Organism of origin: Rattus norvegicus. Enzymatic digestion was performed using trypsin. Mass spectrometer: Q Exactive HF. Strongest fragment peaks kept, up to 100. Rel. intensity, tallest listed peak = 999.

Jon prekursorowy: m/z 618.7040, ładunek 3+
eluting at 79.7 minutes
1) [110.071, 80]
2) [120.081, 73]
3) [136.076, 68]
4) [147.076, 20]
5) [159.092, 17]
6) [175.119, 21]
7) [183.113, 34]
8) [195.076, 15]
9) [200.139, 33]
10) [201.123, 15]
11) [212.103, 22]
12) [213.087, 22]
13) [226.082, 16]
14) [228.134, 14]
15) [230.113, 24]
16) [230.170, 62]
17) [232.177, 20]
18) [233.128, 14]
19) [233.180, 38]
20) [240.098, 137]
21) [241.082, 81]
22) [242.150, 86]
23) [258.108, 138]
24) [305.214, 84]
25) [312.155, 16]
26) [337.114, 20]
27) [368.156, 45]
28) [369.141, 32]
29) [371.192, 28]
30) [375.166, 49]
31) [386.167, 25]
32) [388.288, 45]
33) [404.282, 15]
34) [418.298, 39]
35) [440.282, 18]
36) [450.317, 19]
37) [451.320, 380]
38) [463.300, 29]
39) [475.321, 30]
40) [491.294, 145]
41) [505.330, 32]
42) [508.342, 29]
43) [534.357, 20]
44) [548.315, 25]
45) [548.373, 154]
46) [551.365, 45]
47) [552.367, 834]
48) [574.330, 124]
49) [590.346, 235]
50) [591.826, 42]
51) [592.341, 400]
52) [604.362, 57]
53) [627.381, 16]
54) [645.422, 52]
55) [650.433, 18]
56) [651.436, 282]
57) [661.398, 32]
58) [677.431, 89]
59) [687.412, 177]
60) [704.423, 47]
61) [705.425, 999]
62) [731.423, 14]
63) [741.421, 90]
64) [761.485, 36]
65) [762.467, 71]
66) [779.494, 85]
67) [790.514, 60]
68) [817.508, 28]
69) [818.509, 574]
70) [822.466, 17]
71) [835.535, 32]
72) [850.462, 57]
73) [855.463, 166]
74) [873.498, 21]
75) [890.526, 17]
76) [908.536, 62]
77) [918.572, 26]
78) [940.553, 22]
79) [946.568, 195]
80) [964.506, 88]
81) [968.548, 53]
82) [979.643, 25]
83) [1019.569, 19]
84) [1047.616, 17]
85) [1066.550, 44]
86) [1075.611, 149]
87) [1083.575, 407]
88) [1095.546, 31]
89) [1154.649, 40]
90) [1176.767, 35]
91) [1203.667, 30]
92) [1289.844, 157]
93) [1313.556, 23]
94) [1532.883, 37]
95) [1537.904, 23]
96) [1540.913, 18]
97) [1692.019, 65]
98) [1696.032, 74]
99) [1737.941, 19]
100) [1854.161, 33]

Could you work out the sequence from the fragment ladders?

The precursor appears at m/z 618.7040 with charge 3+; its neutral mass is 1853.090 Da.

Reading the y ions from the C-terminus, with water plus a proton (19.018) as the start:
y1 451.320: +432.302 = K(+304.21)
y2 552.367: +101.047 = T
y3 651.436: +99.069 = V
y4 779.494: +128.058 = Q
y5 908.536: +129.042 = E
End of the y ladder to MH+: 945.56 = a stretch of undetermined residues

b series from the N-terminal end, starting value H+ (1.007):
b1 491.294: +490.287 = W with the terminal +304.21
b2 592.341: +101.047 = T
b3 705.425: +113.084 = L/I
b4 818.509: +113.084 = L/I
b5 946.568: +128.059 = Q
b6 1075.611: +129.043 = E
b7 1203.667: +128.056 = Q
Interval from the last b ion to the full peptide (MH+ less H2O): 632.42 = a stretch of undetermined residues

Match: (tmtpro)-WTLLQEQVTK(tmtpro), calculated mass 1853.091 Da. The steps do not tell L from I, so the letters chosen there are not shown by the ladders.

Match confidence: 99%
Peak annotations:
159.092	Imm-W
183.113	internal VT-H2O
200.139	internal QV-CO
201.123	internal VT
228.134	internal QV
230.113	internal QE-CO
240.098	internal QE-H2O
242.150	internal LQ
258.108	internal QE
305.214	intact tag
368.156	internal QEQ-H2O
371.192	internal LQE
386.167	internal QEQ
451.320	y1
463.300	a1
491.294	b1
534.357	y2-H2O
552.367	y2
574.330	b2-H2O
592.341	b2
651.436	y3
677.431	a3
687.412	b3-H2O
705.425	b3
761.485	y4-H2O
762.467	y4-NH3
779.494	y4
790.514	a4
818.509	b4
890.526	y5-H2O
908.536	y5
918.572	a5
946.568	b5
1019.569	y6-NH3
1047.616	a6
1075.611	b6
1203.667	b7